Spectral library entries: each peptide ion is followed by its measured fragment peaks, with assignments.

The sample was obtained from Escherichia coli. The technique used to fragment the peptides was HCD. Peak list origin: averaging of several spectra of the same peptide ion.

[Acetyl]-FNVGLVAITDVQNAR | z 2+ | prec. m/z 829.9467
<pre>
1355.751[6%] y13
1258.684[7%]
1256.694[45%] y12
1199.676[10%] y11
1177.831[2%]
1086.589[55%] y10
987.521[100%] y9
969.495[3%]
916.484[41%] y8
898.477[2%] y8-H2O
803.396[46%] y7
743.407[8%] b7
726.385[4%] b7-NH3
702.354[18%] y6
672.373[18%] b6
655.346[6%] b6-NH3
654.366[3%] b6-H2O
644.380[3%] a6
602.672[2%]
587.325[23%] y5
573.304[42%] b5
556.276[12%] b5-NH3
555.293[5%] b5-H2O
545.305[8%] a5
528.278[5%]
488.611[2%]
488.257[7%] y4
460.219[70%] b4
443.192[15%] b4-NH3
442.208[13%] b4-H2O
440.286[2%]
403.197[24%] b3
386.179[2%]
385.185[5%] b3-H2O
375.204[4%] a3
369.252[2%] int. VGLV
361.189[2%]
360.198[6%] y3
358.176[3%]
341.215[3%] int. GLVA
304.169[3%]
304.129[77%] b2
304.089[2%]
303.453[10%]
303.408[7%]
287.102[3%] b2-NH3
286.118[17%] b2-H2O
276.133[3%] a2
271.140[4%] int. NVG
270.181[4%] int. VGL
262.117[3%]
258.122[4%]
246.155[4%] y2
245.092[2%]
217.096[7%]
214.117[3%] int. NV
175.120[4%] y1
162.091[20%] a1
139.627[2%]
130.475[2%]
120.728[2%]
120.081[7%] imm(F)
109.832[2%]
109.728[2%]
109.721[4%]
106.707[2%]
101.828[1%]
</pre>
Estimated confidence: secure

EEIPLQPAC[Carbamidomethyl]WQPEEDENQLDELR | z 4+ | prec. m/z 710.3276
<pre>
3740.016[10%]
2025.914[16%]
1857.840[13%]
1615.733[18%]
1486.661[100%] y12
1469.672[11%]
1389.591[13%] y11
1381.688[12%]
1268.641[51%]
1268.124[25%]
1260.597[19%]
1223.571[16%]
1204.589[14%]
1204.113[14%]
1197.094[10%]
1170.580[12%]
1142.551[17%]
1141.567[23%]
1141.101[10%]
1131.540[24%] y9
1099.531[69%]
1099.033[45%]
1090.513[15%]
1086.032[19%]
1085.030[11%]
1077.011[10%]
1070.011[11%]
1042.986[63%]
1042.486[36%]
1030.516[9%]
1016.501[25%] y8
1014.958[8%]
1014.470[10%]
1013.981[20%]
1013.454[21%]
999.477[11%] y8-NH3
994.492[15%]
939.453[9%]
887.455[17%] y7
880.455[20%]
878.446[11%] b8
836.353[12%]
799.350[10%] y13-NH3++
781.386[13%]
773.426[8%] y6
743.834[26%] y12++
722.400[9%]
682.314[11%]
645.364[14%] y5
623.341[17%]
618.482[8%]
547.292[9%]
540.257[53%]
532.271[26%] y4
523.232[14%]
510.252[16%]
471.168[9%] int. PEED
470.470[10%]
449.943[8%]
437.117[8%]
429.224[15%]
417.247[35%] y3
412.198[21%] int. WQP
409.218[13%]
384.203[31%]
315.146[10%]
301.103[7%]
288.203[32%] y2
268.346[8%]
244.108[18%]
239.206[8%]
228.171[9%]
227.103[20%]
226.119[47%]
220.312[14%]
199.108[12%]
187.087[9%]
183.150[24%]
175.118[30%] y1
169.097[23%]
165.299[9%]
164.816[7%]
163.374[7%]
159.092[48%] imm(W)
141.102[17%]
136.075[8%]
132.081[13%]
130.065[21%]
129.102[10%]
</pre>
Estimated confidence: secure